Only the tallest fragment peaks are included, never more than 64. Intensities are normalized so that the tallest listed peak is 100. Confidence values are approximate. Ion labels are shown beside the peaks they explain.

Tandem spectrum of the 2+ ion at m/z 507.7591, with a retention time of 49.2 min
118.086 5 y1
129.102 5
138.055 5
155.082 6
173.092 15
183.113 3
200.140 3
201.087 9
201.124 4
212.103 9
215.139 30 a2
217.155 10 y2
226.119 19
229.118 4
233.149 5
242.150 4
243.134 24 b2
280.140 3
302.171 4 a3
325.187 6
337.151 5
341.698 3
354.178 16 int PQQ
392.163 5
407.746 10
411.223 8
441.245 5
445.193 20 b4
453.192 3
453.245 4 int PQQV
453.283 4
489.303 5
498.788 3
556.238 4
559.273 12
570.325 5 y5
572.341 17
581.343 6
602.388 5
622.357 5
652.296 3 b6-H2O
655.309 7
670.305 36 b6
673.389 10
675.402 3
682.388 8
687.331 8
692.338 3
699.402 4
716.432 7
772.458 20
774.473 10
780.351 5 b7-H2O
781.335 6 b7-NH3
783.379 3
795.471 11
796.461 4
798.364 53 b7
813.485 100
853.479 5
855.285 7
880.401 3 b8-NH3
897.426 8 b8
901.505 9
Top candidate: LESDPQQVV (confidence 0.99)
Modifications: none
Theoretical neutral mass: 1013.5029 Da
Mass error: +0.7 ppm
Cleavages seen: 5 of 8
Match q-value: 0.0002
Likely interfering peptide: AEPNLKQTI/2 at m/z 507.29, with 201.09 -> b2, 233.15 -> y2, 489.30 -> y4, 602.39 -> y5, 716.43 -> y6, 813.49 -> y7

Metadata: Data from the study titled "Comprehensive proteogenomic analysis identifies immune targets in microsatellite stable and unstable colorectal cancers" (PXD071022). The sample was taken from Homo sapiens. Protease: none. The instrument used was Orbitrap Ascend.